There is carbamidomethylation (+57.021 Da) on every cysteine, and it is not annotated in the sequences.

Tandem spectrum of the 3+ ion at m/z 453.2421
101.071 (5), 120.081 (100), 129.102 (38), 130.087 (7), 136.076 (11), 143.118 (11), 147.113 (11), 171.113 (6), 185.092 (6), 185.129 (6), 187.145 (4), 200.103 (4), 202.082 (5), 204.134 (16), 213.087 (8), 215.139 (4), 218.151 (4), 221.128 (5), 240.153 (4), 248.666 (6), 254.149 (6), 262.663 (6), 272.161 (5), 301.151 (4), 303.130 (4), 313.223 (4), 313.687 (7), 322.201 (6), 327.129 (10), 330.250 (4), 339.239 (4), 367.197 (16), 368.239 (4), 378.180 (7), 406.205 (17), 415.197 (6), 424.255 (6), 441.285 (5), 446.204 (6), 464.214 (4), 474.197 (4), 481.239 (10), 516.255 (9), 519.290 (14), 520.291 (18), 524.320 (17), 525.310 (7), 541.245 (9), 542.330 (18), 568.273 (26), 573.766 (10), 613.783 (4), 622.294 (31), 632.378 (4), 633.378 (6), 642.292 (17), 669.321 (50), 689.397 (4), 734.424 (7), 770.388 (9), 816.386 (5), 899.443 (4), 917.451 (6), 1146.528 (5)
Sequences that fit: {"KLAQTFTSNYGK": 0.99}
PTMs: none
Formula: C61H96N16O19
Monoisotopic mass: 1356.7038 Da
Precursor error: +0.5 ppm
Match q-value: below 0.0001
Neutral mass: 1356.704 Da
Explained peaks:
101.071 5 imm Q
120.081 100 imm F
129.102 38 y1-H2O
130.087 7 y1-NH3
136.076 11 imm Y
143.118 11 none
147.113 11 y1
171.113 6 none
185.092 6 none
185.129 6 internal LA
187.145 4 none
200.103 4 internal AQ
202.082 5 internal SN
204.134 16 y2
213.087 8 none
215.139 4 none
218.151 4 none
221.128 5 none
240.153 4 none
248.666 6 none
254.149 6 none
262.663 6 b5-H2O++
272.161 5 none
301.151 4 internal AQT
303.130 4 internal TSN
313.223 4 b3
313.687 7 none
322.201 6 none
327.129 10 none
330.250 4 none
339.239 4 none
367.197 16 y3
368.239 4 none
378.180 7 none
406.205 17 none
415.197 6 none
424.255 6 b4-NH3
441.285 5 b4
446.204 6 none
464.214 4 y4-NH3
474.197 4 none
481.239 10 y4
516.255 9 none
519.290 14 none
520.291 18 none
524.320 17 b5-H2O
525.310 7 none
541.245 9 none
542.330 18 b5
568.273 26 y5
573.766 10 none
613.783 4 none
622.294 31 none
632.378 4 none
633.378 6 none
642.292 17 none
669.321 50 y6
689.397 4 b6
734.424 7 none
770.388 9 none
816.386 5 y7
899.443 4 none
917.451 6 none
1146.528 5 none
Likely co-fragmented peptide: LPDNFKTYCAK, 3+, precursor 452.89. Ions: 218.151 [y2] | 378.180 [y3] | 541.245 [y4] | 642.292 [y5] | 770.388 [y6] | 917.451 [y7] | 1146.528 [y9]

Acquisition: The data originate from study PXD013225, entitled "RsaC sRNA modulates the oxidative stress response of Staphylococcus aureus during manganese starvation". Biological source: Staphylococcus aureus. Cytoplasmic protein extracts from cells grown 6 h, trypsin digestion, label-free spectral count nanoLC-MS/MS (TripleTOF 5600 or Q Exactive), in triplicate. Experimental condition: material: cytoplasmic proteins; method: label-free nanoLC-MS/MS. Peptides were generated by digestion with trypsin.